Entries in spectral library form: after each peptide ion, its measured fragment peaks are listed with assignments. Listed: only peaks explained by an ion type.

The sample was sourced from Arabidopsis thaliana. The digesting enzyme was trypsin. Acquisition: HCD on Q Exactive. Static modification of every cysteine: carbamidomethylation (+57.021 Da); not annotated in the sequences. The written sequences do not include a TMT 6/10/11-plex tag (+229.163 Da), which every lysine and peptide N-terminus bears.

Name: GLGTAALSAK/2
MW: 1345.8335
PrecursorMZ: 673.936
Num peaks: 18
230.174 999 tag ion
287.198 102 b1
372.288 78 a2
376.284 356 y1
400.284 82 b2
447.321 113 y2
534.354 190 y3
558.354 129 b4
629.395 174 b5
647.439 92 y4
665.429 73 p-17(2+)
700.434 279 b6
718.478 94 y5
789.507 80 y6
813.520 118 b7
814.513 81 b7 13C
900.552 126 b8
947.596 74 y8
Confidence: confident

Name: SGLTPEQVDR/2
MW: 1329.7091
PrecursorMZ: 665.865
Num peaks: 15
112.087 78 immonium R-17
158.093 145 y1-17
175.120 999 y1
230.171 599 tag ion
273.121 99 y2-17
289.208 95 a1
317.205 130 b1
355.164 157 PEQ internal
374.225 134 b2
459.311 102 a3
487.310 206 b3
517.275 96 y4
560.361 69 a4
588.358 382 b4
743.373 110 y6
Confidence: probable

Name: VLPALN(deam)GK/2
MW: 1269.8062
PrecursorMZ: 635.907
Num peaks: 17
169.097 62 PA internal
211.143 58 LP internal
230.169 999 tag ion
301.242 440 a1
329.237 931 b1
376.275 155 y1
397.206 47 PALN(deam) internal
414.328 100 a2
433.295 664 y2
442.320 491 b2
548.322 158 y3
610.408 59 b4
661.404 108 y4
732.443 99 y5
829.495 700 y6
838.521 129 b6
942.575 226 y7
Confidence: confident